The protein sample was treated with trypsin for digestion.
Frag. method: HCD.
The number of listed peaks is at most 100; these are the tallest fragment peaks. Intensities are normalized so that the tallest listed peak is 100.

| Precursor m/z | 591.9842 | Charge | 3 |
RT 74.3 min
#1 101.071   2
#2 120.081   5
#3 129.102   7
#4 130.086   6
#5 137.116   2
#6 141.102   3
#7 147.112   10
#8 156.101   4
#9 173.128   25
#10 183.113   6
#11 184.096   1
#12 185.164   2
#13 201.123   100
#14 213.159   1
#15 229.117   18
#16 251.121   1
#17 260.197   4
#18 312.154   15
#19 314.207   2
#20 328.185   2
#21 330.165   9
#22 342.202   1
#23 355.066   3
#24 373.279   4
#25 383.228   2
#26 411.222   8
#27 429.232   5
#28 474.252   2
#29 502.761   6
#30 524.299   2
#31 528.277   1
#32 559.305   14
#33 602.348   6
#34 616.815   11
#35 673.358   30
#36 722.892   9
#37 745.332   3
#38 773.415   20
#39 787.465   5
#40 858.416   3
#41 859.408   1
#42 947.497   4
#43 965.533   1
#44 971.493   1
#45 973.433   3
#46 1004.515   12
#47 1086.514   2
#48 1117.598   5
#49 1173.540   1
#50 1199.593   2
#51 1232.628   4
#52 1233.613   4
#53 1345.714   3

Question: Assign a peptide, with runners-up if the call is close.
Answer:
- DITVLDLGC(cam)GKGGDLLK (0.99)

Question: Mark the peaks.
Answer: 129.102 is y1-H2O, 130.086 is y1-NH3, 147.112 is y1, 185.164 is int(VL-CO), 201.123 is a2, 213.159 is int(VL), 229.117 is b2, 260.197 is y2, 312.154 is b3-H2O, 314.207 is int(ITV), 328.185 is int(VLD), 330.165 is b3, 342.202 is int(LDL), 373.279 is y3, 411.222 is b4-H2O, 429.232 is b4, 474.252 is y9++, 502.761 is y10++, 559.305 is y11++, 602.348 is y6, 616.815 is y12++, 673.358 is y13++, 722.892 is y14++, 773.415 is y15++, 787.465 is y8, 947.497 is y9, 1004.515 is y10, 1117.598 is y11, 1232.628 is y12, 1345.714 is y13

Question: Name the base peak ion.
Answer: Identity of m/z 201.123: a2 - the first 2 residues (DI), charge 1+, minus CO.

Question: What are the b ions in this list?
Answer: b2, b3 and b4.

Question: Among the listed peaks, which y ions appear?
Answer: y1, y2, y3, y6, y8, y9, y10, y11, y12, y13, y14 and y15.

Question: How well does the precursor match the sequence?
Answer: theoretical_mz=591.9854; error=-2.0 ppm.